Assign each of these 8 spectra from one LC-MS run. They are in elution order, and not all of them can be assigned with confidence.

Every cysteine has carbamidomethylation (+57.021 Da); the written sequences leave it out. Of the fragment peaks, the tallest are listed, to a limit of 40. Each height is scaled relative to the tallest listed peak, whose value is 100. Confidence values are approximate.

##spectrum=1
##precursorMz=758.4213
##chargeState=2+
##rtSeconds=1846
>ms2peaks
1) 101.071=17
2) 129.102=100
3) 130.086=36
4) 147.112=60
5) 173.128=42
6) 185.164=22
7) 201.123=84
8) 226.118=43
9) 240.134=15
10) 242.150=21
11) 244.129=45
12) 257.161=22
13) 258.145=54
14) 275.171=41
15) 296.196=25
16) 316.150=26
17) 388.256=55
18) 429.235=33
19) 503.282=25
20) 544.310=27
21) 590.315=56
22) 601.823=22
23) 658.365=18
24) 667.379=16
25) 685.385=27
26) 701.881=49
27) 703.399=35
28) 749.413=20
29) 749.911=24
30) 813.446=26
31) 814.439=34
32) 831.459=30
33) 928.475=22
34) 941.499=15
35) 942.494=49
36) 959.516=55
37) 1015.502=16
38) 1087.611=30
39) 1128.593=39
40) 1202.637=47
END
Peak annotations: Imm-Q 101.071 | y1-H2O+ 129.102 | y1-NH3+ 130.086 | y1+ 147.112 | a2+ 173.128 | b2+ 201.123 | internal QL 242.150 | internal DK 244.129 | y2-H2O+ 257.161 | y2-NH3+ 258.145 | y2+ 275.171 | b3-H2O+ 296.196 | internal SID 316.150 | y3+ 388.256 | b4+ 429.235 | y4+ 503.282 | y9++ 544.310 | y5+ 590.315 | y10++ 601.823 | y11++ 658.365 | b6-H2O+ 667.379 | b6+ 685.385 | y12++ 701.881 | y6+ 703.399 | prec-H2O++ 749.413 | prec-NH3++ 749.911 | b7+ 813.446 | y7-NH3+ 814.439 | y7+ 831.459 | y8-H2O+ 941.499 | y8-NH3+ 942.494 | y8+ 959.516 | y9+ 1087.611 | b10+ 1128.593 | y10+ 1202.637
Best match: ISIDKQQLSDLQK (prob. 0.99)
Modifications: none; Formula: C65H114N18O23; Precursor mass error: -1.6 ppm; Matched intensity: 92%; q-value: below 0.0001

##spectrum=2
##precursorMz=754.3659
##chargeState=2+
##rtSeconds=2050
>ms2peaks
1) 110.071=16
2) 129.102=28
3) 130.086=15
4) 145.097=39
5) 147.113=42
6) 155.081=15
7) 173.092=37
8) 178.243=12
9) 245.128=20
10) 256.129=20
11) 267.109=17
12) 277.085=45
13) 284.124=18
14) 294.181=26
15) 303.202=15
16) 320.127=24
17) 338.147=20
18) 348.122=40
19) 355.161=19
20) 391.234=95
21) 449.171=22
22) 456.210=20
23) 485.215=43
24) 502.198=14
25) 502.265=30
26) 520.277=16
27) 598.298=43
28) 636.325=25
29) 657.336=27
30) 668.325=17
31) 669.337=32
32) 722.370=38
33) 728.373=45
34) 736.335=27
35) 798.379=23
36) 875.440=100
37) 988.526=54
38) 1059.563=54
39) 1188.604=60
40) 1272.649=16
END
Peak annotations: Imm-H 110.071 | y1-H2O+ 129.102 | y1-NH3+ 130.086 | a2+ 145.097 | y1+ 147.113 | b2-H2O+ 155.081 | b2+ 173.092 | internal PF 245.128 | b3-CH4SO+ 256.129 | internal HE 267.109 | internal M[Oxidation]E 277.085 | y2+ 294.181 | b3+ 320.127 | internal AHE 338.147 | internal AM[Oxidation]E 348.122 | y3+ 391.234 | b4+ 449.171 | b5-CH4SO+ 456.210 | internal FAHE 485.215 | b5-H2O+ 502.198 | y4-H2O+ 502.265 | y4+ 520.277 | y11-CH4SO++ 636.325 | y5+ 657.336 | y11++ 668.325 | prec-CH4SO++ 722.370 | y6+ 728.373 | y7+ 875.440 | y8+ 988.526 | y9+ 1059.563 | y10+ 1188.604
Best match: TAM[Oxidation]EALFAHEPFK (prob. 0.99)
Modifications: oxidation on M3; Formula: C69H102N16O20S; Precursor mass error: -0.3 ppm; Matched intensity: 84%; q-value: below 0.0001

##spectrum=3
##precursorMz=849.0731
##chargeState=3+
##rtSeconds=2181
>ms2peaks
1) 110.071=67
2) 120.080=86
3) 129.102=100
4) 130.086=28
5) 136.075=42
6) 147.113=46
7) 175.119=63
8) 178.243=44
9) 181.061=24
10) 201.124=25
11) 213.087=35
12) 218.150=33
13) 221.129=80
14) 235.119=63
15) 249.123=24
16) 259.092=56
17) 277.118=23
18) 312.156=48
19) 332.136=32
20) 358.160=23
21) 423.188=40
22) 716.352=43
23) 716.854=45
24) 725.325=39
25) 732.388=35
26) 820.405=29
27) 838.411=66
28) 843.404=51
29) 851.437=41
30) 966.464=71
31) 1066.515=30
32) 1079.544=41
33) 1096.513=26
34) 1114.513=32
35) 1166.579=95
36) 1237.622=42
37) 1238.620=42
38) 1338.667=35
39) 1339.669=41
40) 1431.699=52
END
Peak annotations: Imm-H 110.071 | Imm-F 120.080 | y1-H2O+ 129.102 | y1-NH3+ 130.086 | y1+ 147.113 | y2-NH3+ 201.124 | internal PD 213.087 | y2+ 218.150 | b2+ 235.119 | internal FE-CO 249.123 | internal FE 277.118 | internal PDV 312.156 | b3-H2O+ 332.136 | y12++ 716.352 | y12++ M+1 716.854 | b6+ 725.325 | y6+ 732.388 | b7-H2O+ 820.405 | b7+ 838.411 | prec-NH3+++ 843.404 | y16-H2O++ 966.464 | b9-H2O+ 1096.513 | b9+ 1114.513 | y12+ 1431.699
Best match: HPDVFELFEPTEDEKKEQEAK (prob. 0.90)
Modifications: none; Formula: C113H169N27O40; Precursor mass error: -1.8 ppm; Matched intensity: 60%; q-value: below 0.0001

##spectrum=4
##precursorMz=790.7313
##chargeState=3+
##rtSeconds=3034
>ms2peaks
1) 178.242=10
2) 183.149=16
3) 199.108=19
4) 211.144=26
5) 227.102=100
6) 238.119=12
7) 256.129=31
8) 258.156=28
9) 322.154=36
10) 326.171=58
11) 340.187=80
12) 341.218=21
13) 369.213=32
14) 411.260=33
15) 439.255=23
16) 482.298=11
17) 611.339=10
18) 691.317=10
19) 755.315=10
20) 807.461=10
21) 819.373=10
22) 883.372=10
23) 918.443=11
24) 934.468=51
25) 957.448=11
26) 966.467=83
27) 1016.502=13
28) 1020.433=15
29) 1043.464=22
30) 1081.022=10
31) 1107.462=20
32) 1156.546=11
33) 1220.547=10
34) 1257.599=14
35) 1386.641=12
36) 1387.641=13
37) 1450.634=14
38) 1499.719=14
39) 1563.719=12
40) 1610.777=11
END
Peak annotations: a2+ 183.149 | internal PE-CO 199.108 | b2+ 211.144 | internal PE 227.102 | internal PSA-H2O 238.119 | internal PSA 256.129 | y2-CH4SO+ 258.156 | y2+ 322.154 | internal PEV 326.171 | b3+ 340.187 | internal PSAI 369.213 | a4+ 411.260 | b4+ 439.255 | internal PSAII 482.298 | internal PSAIIE 611.339 | y6-CH4SO+ 691.317 | y6+ 755.315 | b8+ 807.461 | y7-CH4SO+ 819.373 | y7+ 883.372 | y17-CH4SO++ 934.468 | y17++ 966.467 | b19-NH3++ 1016.502 | y8+ 1020.433 | y9-CH4SO+ 1043.464 | y9+ 1107.462 | y10-CH4SO+ 1156.546 | y10+ 1220.547 | y11-CH4SO+ 1257.599 | y12-CH4SO+ 1386.641 | y12-CH4SO+ M+1 1387.641 | y12+ 1450.634 | y13-CH4SO+ 1499.719 | y13+ 1563.719
Best match: LPEVPSAIIETLSHQNFGDM[Oxidation]R (prob. 0.99)
Modifications: oxidation on M20; Formula: C103H164N28O34S; Precursor mass error: +1.5 ppm; Matched intensity: 92%; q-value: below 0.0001

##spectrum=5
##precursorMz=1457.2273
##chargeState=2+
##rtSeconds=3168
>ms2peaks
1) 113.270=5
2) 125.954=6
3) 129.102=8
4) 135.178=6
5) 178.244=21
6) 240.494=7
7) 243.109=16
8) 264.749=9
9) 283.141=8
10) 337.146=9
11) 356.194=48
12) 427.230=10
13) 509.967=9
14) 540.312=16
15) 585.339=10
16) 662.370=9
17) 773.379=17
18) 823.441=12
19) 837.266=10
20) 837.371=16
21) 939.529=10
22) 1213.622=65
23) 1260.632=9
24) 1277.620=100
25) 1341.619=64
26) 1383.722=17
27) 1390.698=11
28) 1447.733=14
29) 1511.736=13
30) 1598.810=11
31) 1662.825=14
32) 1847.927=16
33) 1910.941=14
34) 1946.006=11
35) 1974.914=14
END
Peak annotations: b3+ 356.194 | internal NQLA 427.230 | b5+ 540.312 | y7-CH4SO+ 773.379 | b8-NH3+ 823.441 | y7+ 837.371 | b9+ 939.529 | y11-CH4SO+ 1277.620 | y11+ 1341.619 | y12-CH4SO+ 1390.698 | y13-CH4SO+ 1447.733 | y13+ 1511.736 | y15-CH4SO+ 1662.825 | y17-CH4SO+ 1910.941 | b18-H2O+ 1946.006 | y17+ 1974.914
Best match: LNQLAQTAVFTSQGIPFM[Oxidation]LSGEEM[Oxidation]LR (prob. 0.60); else none of these (prob. 0.40)

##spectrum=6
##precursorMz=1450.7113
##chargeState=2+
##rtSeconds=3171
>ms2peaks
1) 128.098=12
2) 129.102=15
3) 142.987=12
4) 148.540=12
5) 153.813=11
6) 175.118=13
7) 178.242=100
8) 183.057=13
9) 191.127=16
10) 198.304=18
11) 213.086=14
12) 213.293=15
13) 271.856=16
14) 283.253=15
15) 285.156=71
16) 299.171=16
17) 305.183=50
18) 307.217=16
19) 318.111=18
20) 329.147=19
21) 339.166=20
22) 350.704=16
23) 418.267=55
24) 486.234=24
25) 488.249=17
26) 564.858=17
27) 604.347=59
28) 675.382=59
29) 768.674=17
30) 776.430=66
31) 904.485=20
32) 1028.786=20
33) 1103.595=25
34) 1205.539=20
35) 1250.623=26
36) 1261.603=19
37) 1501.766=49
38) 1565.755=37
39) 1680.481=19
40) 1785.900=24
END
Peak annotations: y1-H2O+ 129.102 | b3+ 285.156 | internal ANL 299.171 | y3+ 305.183 | y4+ 418.267 | y5+ 604.347 | y6+ 675.382 | y7+ 776.430 | y8+ 904.485 | y10+ 1103.595 | y11+ 1250.623 | y14-CH4SO+ 1501.766 | y14+ 1565.755
Best match: VANLGFTEGVM[Oxidation]TVTDVM[Oxidation]QAQTAWLSAK (prob. 0.90)
Modifications: oxidation on M11 and oxidation on M17; Formula: C126H202N32O42S2; Precursor mass error: -0.5 ppm; Matched intensity: 51%; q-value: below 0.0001

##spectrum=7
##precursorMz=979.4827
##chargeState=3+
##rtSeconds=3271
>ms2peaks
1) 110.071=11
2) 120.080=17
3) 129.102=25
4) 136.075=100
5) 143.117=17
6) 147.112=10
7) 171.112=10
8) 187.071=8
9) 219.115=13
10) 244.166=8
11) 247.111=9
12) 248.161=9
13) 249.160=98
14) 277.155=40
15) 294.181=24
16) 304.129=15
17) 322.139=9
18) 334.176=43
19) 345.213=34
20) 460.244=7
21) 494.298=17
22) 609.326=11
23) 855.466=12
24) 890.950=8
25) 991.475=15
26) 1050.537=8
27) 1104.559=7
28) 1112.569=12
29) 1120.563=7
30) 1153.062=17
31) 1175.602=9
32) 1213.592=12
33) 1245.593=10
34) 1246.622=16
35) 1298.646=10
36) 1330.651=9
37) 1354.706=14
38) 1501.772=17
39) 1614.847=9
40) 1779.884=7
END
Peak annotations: Imm-F 120.080 | y1-H2O+ 129.102 | Imm-Y 136.075 | internal IG-CO 143.117 | y1+ 147.112 | internal IG 171.112 | internal GE 187.071 | a2+ 249.160 | b2+ 277.155 | y2+ 294.181 | b3+ 334.176 | y4+ 494.298 | y5+ 609.326 | y7+ 855.466 | y17++ 1050.537 | y9+ 1112.569 | y21-CH4SO++ 1213.592 | y21++ 1245.593 | y23-CH4SO++ 1298.646 | y23++ 1330.651 | y11+ 1354.706 | y12+ 1501.772 | y13+ 1614.847
Best match: YIGLGEGM[Oxidation]EDLQLFNKEQFVDSLFK (prob. 0.99)
Modifications: oxidation on M8; Formula: C134H202N30O42S; Precursor mass error: -1.7 ppm; Matched intensity: 73%; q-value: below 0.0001

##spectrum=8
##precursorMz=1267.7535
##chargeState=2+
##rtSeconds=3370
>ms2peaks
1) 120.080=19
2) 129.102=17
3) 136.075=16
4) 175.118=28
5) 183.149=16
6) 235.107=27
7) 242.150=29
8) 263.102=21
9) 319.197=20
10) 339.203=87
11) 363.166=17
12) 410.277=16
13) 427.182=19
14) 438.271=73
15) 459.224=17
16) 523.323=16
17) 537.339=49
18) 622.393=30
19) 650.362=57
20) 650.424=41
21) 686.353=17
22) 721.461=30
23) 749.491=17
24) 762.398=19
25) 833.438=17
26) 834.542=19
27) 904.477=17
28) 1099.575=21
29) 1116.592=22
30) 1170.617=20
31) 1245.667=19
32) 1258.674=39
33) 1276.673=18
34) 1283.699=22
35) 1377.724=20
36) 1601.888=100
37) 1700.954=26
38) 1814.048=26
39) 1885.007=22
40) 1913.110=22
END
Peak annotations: Imm-F 120.080 | y1-H2O+ 129.102 | y3+ 319.197 | internal PLQ 339.203 | internal PLQV 438.271 | b5+ 523.323 | internal PLQVV 537.339 | b6+ 622.393 | internal PLQVVI 650.424 | b7+ 721.461 | b8+ 834.542 | y11+ 1116.592 | y15+ 1601.888 | y16+ 1700.954 | y17+ 1814.048 | y18+ 1913.110
Best match: IAPLQVVIVPIFKGDEQLAALTAK (prob. 0.90)
Modifications: none; Formula: C119H200N28O32; Precursor mass error: +1.6 ppm; Matched intensity: 53%; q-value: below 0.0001
Probable co-eluting peptide: QIYAQVINDLTGTTLAAASSAGLEK [z=2] - b2+ 242.150 | y8+ 762.398 | y9+ 833.438 | y10+ 904.477 | y14+ 1276.673 | y15+ 1377.724

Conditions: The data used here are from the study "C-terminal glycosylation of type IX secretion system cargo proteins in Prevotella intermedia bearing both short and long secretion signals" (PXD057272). The sample originates from Prevotella intermedia ATCC 25611 = DSM 20706. Experimental condition: strain: ATCC 25611; medium: brain-heart infusion and tryptic soy broth with hemin, vitamin K and cysteine; time: 24 h growth. Digestion: trypsin. MS instrument: Orbitrap Fusion Lumos.